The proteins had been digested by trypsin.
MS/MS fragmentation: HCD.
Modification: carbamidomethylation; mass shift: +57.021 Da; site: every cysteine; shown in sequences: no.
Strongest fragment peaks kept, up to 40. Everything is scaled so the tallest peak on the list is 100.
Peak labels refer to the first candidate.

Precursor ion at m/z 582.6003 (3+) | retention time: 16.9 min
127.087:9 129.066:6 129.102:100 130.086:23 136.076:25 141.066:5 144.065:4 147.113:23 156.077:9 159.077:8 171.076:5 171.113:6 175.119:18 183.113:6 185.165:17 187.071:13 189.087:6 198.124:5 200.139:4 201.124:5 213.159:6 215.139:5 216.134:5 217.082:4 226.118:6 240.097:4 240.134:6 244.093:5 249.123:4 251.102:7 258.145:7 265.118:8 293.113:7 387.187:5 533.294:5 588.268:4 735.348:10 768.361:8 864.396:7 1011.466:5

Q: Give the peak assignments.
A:
* 147.11 = y1
* 533.29 = y4
* 735.35 = y6
* 864.40 = y7
* 1011.47 = y8
* 216.13 = b2
* 588.27 = b6
* 129.10 = y1-18
* 130.09 = y1-17
* 258.15 = y2-18
* 387.19 = y3-18
* 198.12 = b2-18
* 244.09 = int GEG

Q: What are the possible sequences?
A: SKGEGEFFESDKEEK
Est. probability: 0.99